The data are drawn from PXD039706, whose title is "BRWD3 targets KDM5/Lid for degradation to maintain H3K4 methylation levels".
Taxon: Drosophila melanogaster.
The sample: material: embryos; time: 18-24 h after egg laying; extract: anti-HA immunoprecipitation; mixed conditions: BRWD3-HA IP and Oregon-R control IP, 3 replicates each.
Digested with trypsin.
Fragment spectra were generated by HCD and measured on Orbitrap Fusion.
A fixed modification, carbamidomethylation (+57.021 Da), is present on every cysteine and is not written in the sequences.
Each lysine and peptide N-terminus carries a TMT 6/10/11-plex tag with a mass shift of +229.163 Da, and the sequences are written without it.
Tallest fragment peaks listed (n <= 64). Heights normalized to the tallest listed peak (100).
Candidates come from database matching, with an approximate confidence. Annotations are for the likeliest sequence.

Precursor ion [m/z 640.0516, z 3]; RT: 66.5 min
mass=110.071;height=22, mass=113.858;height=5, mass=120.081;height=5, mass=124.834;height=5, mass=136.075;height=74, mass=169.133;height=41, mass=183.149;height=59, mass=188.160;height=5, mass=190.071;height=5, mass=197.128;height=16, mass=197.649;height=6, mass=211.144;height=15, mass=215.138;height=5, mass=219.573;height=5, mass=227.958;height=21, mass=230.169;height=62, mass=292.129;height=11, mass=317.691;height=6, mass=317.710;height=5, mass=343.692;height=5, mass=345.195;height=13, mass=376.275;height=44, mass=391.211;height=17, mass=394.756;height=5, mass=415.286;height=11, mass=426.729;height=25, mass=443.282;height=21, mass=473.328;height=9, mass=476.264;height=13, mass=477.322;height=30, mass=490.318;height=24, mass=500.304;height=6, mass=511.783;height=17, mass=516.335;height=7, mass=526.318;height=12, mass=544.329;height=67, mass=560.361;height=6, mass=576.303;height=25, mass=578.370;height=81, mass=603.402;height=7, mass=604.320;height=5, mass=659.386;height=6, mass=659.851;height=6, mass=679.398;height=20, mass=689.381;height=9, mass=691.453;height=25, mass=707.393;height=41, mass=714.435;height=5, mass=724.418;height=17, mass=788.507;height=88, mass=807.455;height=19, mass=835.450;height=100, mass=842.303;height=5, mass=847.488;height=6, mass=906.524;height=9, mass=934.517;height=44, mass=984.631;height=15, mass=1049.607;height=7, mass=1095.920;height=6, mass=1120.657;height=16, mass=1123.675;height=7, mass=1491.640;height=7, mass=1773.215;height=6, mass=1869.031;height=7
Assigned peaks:
y1 +K 376.275
y2 +T 477.322
y3 +T 578.370
y4 +I 691.453
y5 +P 788.507
y5^2 394.756
y7 +PV 984.631
b3 +GGV 443.282
b4 +T 544.329
b5 +Y 707.393
b6 +Q 835.450
b7 +V 934.517
y3-H2O 560.361
y10-NH3^2 679.398
b4-H2O 526.318
b5-H2O 689.381
a3 415.286
a4 516.335
a6 807.455
a7 906.524
int(VP-CO) 169.133
int(PI-CO) 183.149
int(VP) 197.128
int(PI) 211.144
int(IT) 215.138
int(YQ) 292.129
imm. Y 136.075
intact tag 230.169
Best match: GGVTYQVPVPITTK - 99%
Precursor mass error: -0.6 ppm
Share of listed intensity explained: 72%
Bond coverage: 10 of 13
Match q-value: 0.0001
Protein match: Small ribosomal subunit protein uS7m (mRpS7, Q9VKX4)
Species: Drosophila melanogaster
Order not shown by the fragments: G1-V3, P8-V9